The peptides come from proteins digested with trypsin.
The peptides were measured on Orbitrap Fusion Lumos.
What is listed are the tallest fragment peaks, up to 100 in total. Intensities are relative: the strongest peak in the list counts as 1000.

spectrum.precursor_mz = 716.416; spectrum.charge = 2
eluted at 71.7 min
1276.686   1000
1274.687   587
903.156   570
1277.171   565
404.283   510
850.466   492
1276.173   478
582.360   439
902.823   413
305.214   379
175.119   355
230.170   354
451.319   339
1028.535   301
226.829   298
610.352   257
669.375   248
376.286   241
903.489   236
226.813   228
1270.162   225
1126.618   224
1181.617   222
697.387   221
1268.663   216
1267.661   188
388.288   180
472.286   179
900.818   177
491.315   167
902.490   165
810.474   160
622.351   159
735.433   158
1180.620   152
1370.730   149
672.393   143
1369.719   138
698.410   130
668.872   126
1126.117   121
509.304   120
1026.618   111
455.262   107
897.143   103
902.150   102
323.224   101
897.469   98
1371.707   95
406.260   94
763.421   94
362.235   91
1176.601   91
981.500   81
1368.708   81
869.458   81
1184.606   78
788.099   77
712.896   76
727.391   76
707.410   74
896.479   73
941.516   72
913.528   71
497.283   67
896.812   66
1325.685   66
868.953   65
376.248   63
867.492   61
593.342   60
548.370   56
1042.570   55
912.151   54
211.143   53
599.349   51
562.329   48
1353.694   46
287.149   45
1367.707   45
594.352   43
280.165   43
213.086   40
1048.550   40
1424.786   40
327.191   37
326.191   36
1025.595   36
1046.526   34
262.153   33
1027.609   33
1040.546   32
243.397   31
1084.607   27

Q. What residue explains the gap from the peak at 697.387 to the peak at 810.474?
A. Observed difference: 113.087. Matching residue: leucine or isoleucine (L/I). Residue mass: 113.084.

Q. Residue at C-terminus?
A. The residue is lysine (K).

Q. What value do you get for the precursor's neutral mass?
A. Evaluating 2 × (m/z − 1.00728) gives 1430.817 Da.

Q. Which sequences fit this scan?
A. (+304.21)-VSMLDMK(+304.21)
Certainty: 0.99

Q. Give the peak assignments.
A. 305.214: tag ion | 376.286: a1 | 404.283: b1 | 451.319: y1 | 491.315: b2 | 582.360: y2 | 594.352: a3 | 622.351: b3 | 697.387: y3 | 707.410: precursor-H2O^2 | 735.433: b4 | 810.474: y4 | 850.466: b5 | 941.516: y5 | 981.500: b6 | 1028.535: y6

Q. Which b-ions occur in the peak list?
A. b1, b2, b3, b4, b5 and b6.

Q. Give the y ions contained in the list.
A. y1, y2, y3, y4, y5 and y6.

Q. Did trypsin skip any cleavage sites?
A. There are none.

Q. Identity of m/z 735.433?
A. The ion b4 accounts for m/z 735.433: the first 4 residues (VSML), charge 1+.